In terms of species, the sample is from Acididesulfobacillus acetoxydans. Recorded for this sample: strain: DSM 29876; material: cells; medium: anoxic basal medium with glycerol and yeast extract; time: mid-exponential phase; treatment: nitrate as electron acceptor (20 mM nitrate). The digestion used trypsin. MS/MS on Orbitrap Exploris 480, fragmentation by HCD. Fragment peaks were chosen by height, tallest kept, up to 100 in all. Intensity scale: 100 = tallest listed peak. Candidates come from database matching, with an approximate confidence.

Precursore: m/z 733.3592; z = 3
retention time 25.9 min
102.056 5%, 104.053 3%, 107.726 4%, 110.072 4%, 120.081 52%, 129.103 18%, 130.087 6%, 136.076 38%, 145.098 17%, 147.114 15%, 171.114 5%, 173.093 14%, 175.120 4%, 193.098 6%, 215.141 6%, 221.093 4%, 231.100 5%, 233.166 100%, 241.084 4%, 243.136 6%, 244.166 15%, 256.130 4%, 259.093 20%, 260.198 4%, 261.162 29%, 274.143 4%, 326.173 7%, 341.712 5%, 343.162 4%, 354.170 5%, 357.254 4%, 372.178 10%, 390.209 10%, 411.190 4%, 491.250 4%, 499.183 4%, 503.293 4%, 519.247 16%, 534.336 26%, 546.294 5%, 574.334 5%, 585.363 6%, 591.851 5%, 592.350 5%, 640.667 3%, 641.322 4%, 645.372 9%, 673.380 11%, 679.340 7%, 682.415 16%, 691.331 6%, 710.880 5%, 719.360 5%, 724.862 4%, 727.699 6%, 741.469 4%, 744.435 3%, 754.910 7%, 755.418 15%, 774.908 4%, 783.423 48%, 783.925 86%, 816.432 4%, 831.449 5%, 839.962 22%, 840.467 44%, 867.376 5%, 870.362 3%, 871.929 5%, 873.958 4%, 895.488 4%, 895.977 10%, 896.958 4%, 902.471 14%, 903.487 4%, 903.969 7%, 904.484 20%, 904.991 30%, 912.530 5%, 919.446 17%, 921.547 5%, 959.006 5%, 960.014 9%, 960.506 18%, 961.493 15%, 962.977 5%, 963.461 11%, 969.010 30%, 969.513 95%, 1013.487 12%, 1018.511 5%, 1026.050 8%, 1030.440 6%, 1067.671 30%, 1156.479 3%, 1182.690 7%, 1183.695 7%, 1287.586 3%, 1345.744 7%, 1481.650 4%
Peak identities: 147.114 y1; 244.166 y2; 357.254 y3; 585.363 y5; 682.415 y6; 341.712 y6(2+); 919.446 y16(2+); 1013.487 y18(2+); 173.093 b2; 274.143 b3; 129.103 y1-18; 130.087 y1-17; 256.130 b3-18; 343.162 b4-18; 145.098 a2; 102.056 E immonium; 104.053 M immonium; 136.076 Y immonium
Best candidate: TATSPYGRDESMGYPLDLPK, probable
Mods: none; Monoisotopic mass: 2197.0361 Da; Precursor error: +8.9 ppm; Bonds covered: 8 of 19; Protein match: Ketoisovalerate oxidoreductase subunit VorA (DEACI_0622, A0A8S0XAK0); Taxon: Acididesulfobacillus acetoxydans; Neutral mass: 2197.056 Da; Stretches of unproven order: T1-A2, P5-Y14, L16-D17
Probably mixed in: MGHPESEVYLSGPAVAAASAVR (3+, m/z 733.70): 175.120 y1; 503.293 y5; 574.334 y6; 645.372 y7; 744.435 y8; 867.376 b8; 912.530 y10; 1030.440 b9